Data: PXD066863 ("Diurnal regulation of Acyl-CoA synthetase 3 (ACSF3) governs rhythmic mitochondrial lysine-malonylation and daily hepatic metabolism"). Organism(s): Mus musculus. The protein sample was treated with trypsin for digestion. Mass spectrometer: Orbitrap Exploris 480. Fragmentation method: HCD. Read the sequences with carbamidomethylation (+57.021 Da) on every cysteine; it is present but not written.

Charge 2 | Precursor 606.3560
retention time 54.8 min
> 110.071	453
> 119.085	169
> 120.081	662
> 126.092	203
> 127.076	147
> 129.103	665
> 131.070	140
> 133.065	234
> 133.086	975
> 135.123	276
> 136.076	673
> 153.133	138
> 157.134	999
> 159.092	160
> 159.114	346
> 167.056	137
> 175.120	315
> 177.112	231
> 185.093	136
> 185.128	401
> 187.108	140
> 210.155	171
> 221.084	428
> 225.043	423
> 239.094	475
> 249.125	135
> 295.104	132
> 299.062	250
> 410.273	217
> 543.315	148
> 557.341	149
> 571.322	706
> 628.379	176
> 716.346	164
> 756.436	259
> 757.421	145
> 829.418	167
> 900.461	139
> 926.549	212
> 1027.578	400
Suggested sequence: AITGIQAFTVGK[Label:13C(6)]
Assignment confidence: 99%
Mods: a heavy SILAC label on K12; Chemical formula: C49[13C]6H92N14O16; Calculated monoisotopic mass: 1210.7017 Da; Mass error: -3.5 ppm; Share of listed intensity explained: 32%; Backbone bonds with an ion: 8 of 11; Organism: Mus musculus; Neutral mass: 1210.697 Da; Stretches of unproven order: A1-I2, G4-I5, T9-V10
Marked peaks: 120.081: Imm-F, 135.123: y1-H2O, 153.133: y1, 157.134: a2, 185.128: b2, 210.155: y2, 410.273: y4, 557.341: y5, 628.379: y6, 756.436: y7, 926.549: y9, 1027.578: y10